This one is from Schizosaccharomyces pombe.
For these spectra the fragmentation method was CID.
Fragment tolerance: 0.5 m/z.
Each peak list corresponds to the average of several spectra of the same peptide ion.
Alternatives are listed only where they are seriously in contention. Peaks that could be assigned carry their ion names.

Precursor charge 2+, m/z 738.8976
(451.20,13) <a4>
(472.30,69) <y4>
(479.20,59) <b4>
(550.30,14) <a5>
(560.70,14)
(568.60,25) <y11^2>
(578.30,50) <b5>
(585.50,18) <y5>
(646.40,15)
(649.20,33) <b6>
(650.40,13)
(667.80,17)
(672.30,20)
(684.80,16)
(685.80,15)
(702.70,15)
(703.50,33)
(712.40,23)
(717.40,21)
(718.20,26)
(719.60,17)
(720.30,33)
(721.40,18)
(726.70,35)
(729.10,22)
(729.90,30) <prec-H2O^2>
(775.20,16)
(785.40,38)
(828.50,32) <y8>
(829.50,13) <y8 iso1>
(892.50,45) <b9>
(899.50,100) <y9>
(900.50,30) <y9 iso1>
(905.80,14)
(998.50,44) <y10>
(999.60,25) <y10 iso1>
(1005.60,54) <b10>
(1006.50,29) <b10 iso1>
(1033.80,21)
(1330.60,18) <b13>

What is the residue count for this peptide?
14 amino acid residues.

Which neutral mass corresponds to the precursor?
That works out to 1475.781 Da: (m/z − 1.00728) × 2.

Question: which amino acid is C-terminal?
Lysine, i.e. K.

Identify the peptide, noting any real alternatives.
1) C(pyrocam)VVHVASGVLPLDK: almost certain, 99%

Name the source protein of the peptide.
ATP-dependent RNA helicase dbp9 (dbp9, O60080), residues 151 to 164.

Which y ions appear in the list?
y4, y5, y8, y9, y10 and y11.

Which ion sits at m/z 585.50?
m/z 585.50 corresponds to y5, i.e. the last 5 residues (LPLDK), charge 1+.